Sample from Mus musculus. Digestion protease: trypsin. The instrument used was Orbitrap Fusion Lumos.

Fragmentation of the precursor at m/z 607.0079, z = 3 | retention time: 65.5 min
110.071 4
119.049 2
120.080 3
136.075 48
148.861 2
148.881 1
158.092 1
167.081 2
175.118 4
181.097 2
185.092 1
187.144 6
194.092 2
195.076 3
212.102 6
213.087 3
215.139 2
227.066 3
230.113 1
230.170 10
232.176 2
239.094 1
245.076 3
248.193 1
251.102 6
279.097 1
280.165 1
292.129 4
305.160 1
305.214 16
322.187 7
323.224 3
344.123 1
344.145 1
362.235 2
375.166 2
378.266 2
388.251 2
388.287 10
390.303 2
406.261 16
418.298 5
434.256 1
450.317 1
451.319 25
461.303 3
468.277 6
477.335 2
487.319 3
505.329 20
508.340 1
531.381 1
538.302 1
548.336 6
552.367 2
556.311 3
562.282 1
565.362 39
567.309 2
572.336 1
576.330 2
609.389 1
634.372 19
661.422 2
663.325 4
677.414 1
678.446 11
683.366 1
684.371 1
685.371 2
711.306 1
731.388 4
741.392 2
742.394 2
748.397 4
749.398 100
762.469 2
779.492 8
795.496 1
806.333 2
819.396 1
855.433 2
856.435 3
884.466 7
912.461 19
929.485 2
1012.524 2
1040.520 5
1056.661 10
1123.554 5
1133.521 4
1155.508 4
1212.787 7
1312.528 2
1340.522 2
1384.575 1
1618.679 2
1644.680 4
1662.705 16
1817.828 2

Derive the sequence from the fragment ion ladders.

The precursor has m/z 607.0079 and charge 3+, which gives a neutral mass of 1818.002 Da.

With water plus a proton (19.018) as the starting point, the y ladder from the C-terminus reads:
y1 451.319: +432.301 = K(+304.21)
y2 565.362: +114.043 = N
y3 678.446: +113.084 = L/I
y4 779.492: +101.046 = T
The last y ion falls 1039.52 short of MH+, which corresponds to a stretch that the mass alone does not identify

Series: b; read from: N-terminus; start: a proton (1.007):
b1 406.261: +405.254 = T with the terminal +304.21
b2 505.329: +99.068 = V
b3 634.372: +129.043 = E
b4 749.398: +115.026 = D
b5 912.461: +163.063 = Y
b6 1040.520: +128.059 = Q

Match: [TMTpro]-TVEDYQTLNK[TMTpro], calculated mass 1818.002 Da. Caveat: nothing in these steps tells L from I.

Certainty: very strong
Fragment ions: 451.319 is y1; 565.362 is y2; 678.446 is y3; 779.492 is y4; 406.261 is b1; 505.329 is b2; 634.372 is b3; 749.398 is b4; 912.461 is b5; 1040.520 is b6; 548.336 is y2-NH3; 661.422 is y3-NH3; 762.469 is y4-NH3; 487.319 is b2-H2O; 731.388 is b4-H2O; 1123.554 is b7-H2O; 378.266 is a1; 477.335 is a2; 884.466 is a5; 1012.524 is a6; 187.144 is int(TL-CO); 212.102 is int(QT-H2O); 215.139 is int(TL); 227.066 is int(ED-H2O); 230.113 is int(QT); 245.076 is int(ED); 251.102 is int(DY-CO); 279.097 is int(DY); 292.129 is int(YQ); 344.145 is int(VED); 136.075 is Y immonium; 305.214 is intact tag